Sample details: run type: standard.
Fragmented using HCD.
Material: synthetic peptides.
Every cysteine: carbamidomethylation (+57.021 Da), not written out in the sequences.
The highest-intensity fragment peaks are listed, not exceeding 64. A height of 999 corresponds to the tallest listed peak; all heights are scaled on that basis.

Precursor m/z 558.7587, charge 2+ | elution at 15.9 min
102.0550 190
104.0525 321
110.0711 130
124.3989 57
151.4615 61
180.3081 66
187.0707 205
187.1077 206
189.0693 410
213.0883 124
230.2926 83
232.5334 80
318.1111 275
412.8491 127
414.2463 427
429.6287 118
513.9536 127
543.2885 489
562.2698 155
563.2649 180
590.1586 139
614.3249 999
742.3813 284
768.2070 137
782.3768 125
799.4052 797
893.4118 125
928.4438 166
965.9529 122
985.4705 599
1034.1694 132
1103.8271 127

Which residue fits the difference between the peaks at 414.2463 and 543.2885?
The peaks are 129.0422 apart, matching glutamate (E) with residue mass 129.0426.

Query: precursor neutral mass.
1115.503 Da [(m/z − 1.00728) × 2].

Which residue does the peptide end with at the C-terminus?
A = alanine.

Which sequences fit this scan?
MGEGQAEARPA
Posterior probability: 99%

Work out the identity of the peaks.
187.1077 y2 +PA; 414.2463 y4 +AR; 543.2885 y5 +E; 614.3249 y6 +A; 742.3813 y7 +Q; 799.4052 y8 +G; 928.4438 y9 +E; 985.4705 y10 +G; 189.0693 b2 +MG; 318.1111 b3 +E; 782.3768 y8-NH3; 187.0707 int. GE; 102.0550 imm E; 104.0525 imm M

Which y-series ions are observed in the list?
y2, y4, y5, y6, y7, y8, y9 and y10.

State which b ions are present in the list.
b2 and b3.